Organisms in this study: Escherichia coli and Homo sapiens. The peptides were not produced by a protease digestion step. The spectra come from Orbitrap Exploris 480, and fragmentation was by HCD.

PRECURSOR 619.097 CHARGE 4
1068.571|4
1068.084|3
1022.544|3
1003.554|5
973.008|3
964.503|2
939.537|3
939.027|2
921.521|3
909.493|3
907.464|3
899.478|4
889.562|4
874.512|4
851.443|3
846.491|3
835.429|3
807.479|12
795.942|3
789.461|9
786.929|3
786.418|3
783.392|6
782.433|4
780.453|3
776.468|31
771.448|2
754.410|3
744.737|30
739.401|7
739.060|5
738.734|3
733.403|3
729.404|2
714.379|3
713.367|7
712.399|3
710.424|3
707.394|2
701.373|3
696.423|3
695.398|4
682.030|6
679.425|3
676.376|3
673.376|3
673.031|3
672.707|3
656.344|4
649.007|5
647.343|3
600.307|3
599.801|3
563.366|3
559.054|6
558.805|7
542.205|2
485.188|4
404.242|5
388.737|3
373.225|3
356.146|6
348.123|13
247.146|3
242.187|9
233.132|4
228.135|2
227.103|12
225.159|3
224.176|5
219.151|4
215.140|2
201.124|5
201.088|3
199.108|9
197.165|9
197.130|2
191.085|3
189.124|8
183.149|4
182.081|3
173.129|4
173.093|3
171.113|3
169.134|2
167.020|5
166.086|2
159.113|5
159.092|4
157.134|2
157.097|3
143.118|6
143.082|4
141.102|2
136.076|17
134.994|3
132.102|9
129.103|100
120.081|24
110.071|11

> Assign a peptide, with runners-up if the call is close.
#1 KLPEEEGLGEKTKLNPFKFVGL, almost certain

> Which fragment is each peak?
F immonium (120.081) | y1 (132.102) | y2-H2O (171.113) | y2 (189.124) | b2-H2O (224.176) | b2-NH3 (225.159) | internal GLG (228.135) | b2 (242.187) | internal PEE (356.146) | internal PFK (373.225) | y7^2 (404.242) | internal PEEE (485.188) | y20^4 (558.805) | y20^4 isotope (559.054) | b12-H2O^2 (647.343) | b12^2 (656.344) | y12^2 (696.423) | y6 (710.424) | b19^3 (729.404) | y20^3 (744.737) | y14-H2O^2 (780.453) | y21^3 (782.433) | b7 (783.392) | y14^2 (789.461) | y7 (807.479) | y16^2 (874.512) | y8 (921.521) | y17^2 (939.027) | y18^2 (1003.554) | y19^2 (1068.084)